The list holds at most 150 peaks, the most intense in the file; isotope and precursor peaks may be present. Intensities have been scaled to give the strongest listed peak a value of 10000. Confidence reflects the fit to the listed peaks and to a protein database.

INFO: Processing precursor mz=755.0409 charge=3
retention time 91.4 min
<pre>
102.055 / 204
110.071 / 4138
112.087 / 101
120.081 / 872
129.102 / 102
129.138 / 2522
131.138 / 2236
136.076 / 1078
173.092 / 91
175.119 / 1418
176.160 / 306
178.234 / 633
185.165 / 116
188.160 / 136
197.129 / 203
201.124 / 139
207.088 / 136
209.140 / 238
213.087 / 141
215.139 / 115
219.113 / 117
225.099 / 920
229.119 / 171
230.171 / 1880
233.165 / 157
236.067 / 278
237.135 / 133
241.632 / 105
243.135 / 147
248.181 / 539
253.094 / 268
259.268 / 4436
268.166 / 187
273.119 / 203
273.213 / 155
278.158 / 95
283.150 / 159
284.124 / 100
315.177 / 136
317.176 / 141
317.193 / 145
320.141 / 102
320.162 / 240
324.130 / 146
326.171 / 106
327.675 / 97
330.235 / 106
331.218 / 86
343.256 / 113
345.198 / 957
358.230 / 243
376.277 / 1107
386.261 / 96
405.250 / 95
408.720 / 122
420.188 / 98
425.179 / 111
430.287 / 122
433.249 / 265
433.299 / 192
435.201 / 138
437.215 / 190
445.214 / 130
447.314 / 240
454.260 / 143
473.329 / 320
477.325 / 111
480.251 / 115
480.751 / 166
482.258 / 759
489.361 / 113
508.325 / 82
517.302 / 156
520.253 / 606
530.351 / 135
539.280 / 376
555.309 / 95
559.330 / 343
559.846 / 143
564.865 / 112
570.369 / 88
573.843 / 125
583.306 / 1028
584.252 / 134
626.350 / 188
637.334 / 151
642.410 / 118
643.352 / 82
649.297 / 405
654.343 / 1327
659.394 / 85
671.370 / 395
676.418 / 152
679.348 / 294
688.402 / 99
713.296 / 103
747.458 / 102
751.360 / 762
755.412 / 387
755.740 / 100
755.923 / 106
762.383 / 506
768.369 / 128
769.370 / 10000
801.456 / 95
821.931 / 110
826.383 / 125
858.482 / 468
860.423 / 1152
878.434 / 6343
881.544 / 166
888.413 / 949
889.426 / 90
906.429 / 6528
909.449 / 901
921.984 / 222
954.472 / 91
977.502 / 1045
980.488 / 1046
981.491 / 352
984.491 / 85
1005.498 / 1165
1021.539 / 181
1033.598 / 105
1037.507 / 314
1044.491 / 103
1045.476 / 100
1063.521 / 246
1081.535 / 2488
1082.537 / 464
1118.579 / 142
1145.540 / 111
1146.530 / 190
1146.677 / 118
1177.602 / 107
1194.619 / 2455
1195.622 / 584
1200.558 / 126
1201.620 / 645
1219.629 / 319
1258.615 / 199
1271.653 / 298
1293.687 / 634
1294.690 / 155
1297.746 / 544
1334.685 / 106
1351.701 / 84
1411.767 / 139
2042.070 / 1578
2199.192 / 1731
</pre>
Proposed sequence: (tmt)-DHTADHVITAFIEM(ox)FDR [confident]
Matched intensity: 71% | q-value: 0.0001 | Species: Bacillus subtilis | Precursor neutral mass: 2262.101 Da
Peaks accounted for: 102.055 (imm E); 110.071 (imm H); 112.087 (imm R-NH3); 120.081 (imm F); 129.138 (reporter); 131.138 (reporter); 173.092 (int(TA)); 175.119 (y1); 197.129 (int(IT-H2O)); 209.140 (int(HV-CO)); 215.139 (int(IT)); 219.113 (y3^2); 225.099 (int(DH-CO)); 230.171 (whole tag); 237.135 (int(HV)); 241.632 (b2^2); 243.135 (int(IE)); 253.094 (int(DH)); 273.119 (y2-NH3); 283.150 (b3-H2O^2); 320.162 (int(TAF)); 324.130 (int(ADH)); 327.675 (b4^2); 345.198 (b1); 420.188 (y3-NH3); 425.179 (int(HTAD)); 433.249 (int(ITAF)); 437.215 (y3); 454.260 (a2); 482.258 (b2); 520.253 (y4-CH4SO); 555.309 (a3); 583.306 (b3); 584.252 (y4); 626.350 (a4); 649.297 (y5-CH4SO); 654.343 (b4); 679.348 (y11^2); 713.296 (y5); 751.360 (b5-H2O); 762.383 (y6-CH4SO); 769.370 (b5); 826.383 (y6); 878.434 (a6); 888.413 (b6-H2O); 906.429 (b6); 909.449 (y7-CH4SO); 977.502 (a7); 980.488 (y8-CH4SO); 981.491 (y8-CH4SO+i); 1005.498 (b7); 1044.491 (y8); 1081.535 (y9-CH4SO); 1082.537 (y9-CH4SO+i); 1118.579 (b8); 1145.540 (y9); 1194.619 (y10-CH4SO); 1195.622 (y10-CH4SO+i); 1201.620 (b9-H2O); 1219.629 (b9); 1258.615 (y10); 1293.687 (y11-CH4SO); 1294.690 (y11-CH4SO+i)

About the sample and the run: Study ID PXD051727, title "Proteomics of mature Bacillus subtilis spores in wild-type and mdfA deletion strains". Sample: Bacillus subtilis PY79. Conditions of this sample: strain: PY79; material: mature spores; extract: high pH reversed-phase peptide fraction; fraction: 4. Proteolysis: trypsin. These spectra were measured on Orbitrap Fusion.